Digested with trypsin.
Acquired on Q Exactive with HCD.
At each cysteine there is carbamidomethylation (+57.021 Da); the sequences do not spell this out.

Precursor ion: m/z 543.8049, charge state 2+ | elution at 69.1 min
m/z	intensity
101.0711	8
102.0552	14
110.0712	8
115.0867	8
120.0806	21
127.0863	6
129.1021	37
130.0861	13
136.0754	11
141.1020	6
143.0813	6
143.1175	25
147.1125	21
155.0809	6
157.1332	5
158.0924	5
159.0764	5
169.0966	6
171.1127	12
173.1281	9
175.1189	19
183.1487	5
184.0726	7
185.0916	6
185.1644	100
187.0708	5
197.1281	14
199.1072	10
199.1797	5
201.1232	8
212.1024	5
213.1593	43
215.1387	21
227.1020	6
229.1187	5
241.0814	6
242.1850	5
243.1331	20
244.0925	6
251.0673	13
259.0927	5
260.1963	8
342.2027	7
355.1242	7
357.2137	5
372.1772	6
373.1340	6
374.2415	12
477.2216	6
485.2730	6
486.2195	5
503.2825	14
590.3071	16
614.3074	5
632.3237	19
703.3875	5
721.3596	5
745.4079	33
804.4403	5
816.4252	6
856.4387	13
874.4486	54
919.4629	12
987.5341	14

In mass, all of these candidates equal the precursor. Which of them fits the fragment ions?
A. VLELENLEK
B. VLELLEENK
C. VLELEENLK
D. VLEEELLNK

(C)
Matched b and y ions per candidate: 8 for A, 7 for B, 10 for C and 7 for D.

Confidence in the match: confident, 99%
Assignments:
102.0552  E immonium
129.1021  y1-H2O
130.0861  y1-NH3
147.1125  y1
185.1644  a2
213.1593  b2
215.1387  internal-LE-CO
241.0814  internal-EE-H2O
242.1850  y2-H2O
243.1331  internal-LE
244.0925  internal-EN
259.0927  internal-EE
260.1963  y2
342.2027  b3
355.1242  internal-EEN-H2O
357.2137  y3-NH3
372.1772  internal-ELE
373.1340  internal-EEN
374.2415  y3
485.2730  y4-H2O
486.2195  internal-LEEN
503.2825  y4
614.3074  y5-H2O
632.3237  y5
745.4079  y6
856.4387  y7-H2O
874.4486  y7
987.5341  y8